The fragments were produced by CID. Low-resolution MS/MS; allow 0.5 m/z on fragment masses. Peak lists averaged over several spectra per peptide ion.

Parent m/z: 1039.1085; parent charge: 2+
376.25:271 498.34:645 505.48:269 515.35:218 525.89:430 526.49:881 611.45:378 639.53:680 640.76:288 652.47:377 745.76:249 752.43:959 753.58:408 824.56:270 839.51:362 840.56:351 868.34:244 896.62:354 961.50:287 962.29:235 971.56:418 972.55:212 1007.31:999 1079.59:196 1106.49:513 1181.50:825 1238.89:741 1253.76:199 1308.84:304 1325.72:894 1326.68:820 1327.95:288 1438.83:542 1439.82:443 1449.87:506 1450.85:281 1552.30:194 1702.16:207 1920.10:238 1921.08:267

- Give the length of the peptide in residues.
  The peptide has 16 residues.

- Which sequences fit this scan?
  (tmt)-AGPALLSGPIFATFEK(tmt), 0.99

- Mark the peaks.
  y1 at 376.25; a4 at 498.34; y2 at 505.48; b4 at 526.49; b5 at 639.53; y3 at 652.47; b6 at 752.43; y5 at 824.56; b7 at 839.51; b8 at 896.62; y6 at 971.56; y6+i at 972.55; b10 at 1106.49; y8 at 1181.50; y9 at 1238.89; b11 at 1253.76; y10 at 1325.72; y10+i at 1326.68; y11 at 1438.83; y11+i at 1439.82; b15 or y14-H2O at 1702.16

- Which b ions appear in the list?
  b4, b5, b6, b7, b8, b10 and b11.